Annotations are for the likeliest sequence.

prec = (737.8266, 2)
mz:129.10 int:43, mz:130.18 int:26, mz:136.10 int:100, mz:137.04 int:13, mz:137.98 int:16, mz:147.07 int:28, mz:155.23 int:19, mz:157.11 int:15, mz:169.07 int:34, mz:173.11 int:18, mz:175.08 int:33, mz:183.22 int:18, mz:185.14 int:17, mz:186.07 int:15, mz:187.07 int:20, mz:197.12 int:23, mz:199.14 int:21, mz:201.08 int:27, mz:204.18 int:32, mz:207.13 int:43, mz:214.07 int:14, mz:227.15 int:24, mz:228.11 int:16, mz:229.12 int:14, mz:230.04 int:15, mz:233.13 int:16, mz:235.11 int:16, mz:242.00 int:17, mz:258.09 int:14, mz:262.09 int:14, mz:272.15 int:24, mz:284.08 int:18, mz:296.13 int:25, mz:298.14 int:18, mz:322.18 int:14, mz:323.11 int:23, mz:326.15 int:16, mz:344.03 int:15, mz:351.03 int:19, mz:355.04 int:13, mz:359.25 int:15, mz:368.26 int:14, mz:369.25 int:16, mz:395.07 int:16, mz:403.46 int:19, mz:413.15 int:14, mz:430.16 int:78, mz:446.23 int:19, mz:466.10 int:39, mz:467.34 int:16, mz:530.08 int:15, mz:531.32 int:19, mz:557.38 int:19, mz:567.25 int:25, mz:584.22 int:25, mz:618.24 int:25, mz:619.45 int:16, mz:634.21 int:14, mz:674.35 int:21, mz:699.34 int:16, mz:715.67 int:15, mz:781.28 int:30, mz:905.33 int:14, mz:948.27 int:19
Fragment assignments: y1-H2O 129.10, imm Y 136.10, y1 147.07, b2-NH3 169.07, y2-NH3 187.07, y2 204.18, y4-NH3 413.15, y4 430.16, b4 466.10, y5 531.32, y6 618.24, y7 781.28
What it could be:
1. QGS[Phospho]LDIYSTPEGK: 95%
Modified residues: phosphorylation on S3; Calculated mass: 1473.6389 Da; Error: -0.1 ppm; Bonds covered: 7 of 12; Protein match: SHC-transforming protein 3 (Shc3, O70143); Neutral mass: 1473.639 Da

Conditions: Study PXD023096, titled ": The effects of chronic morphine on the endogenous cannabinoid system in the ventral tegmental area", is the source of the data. The sample was taken from Rattus norvegicus. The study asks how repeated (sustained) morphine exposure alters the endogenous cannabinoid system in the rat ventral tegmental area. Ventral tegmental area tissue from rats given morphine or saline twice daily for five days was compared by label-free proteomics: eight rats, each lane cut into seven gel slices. Conditions of this sample: strain: Sprague Dawley; material: ventral tegmental area tissue; extract: RIPA lysate, SDS-PAGE in-gel trypsin digest. The experiment used Orbitrap Fusion Lumos as its mass spectrometer. Expect fragment mass errors of up to 0.5 m/z.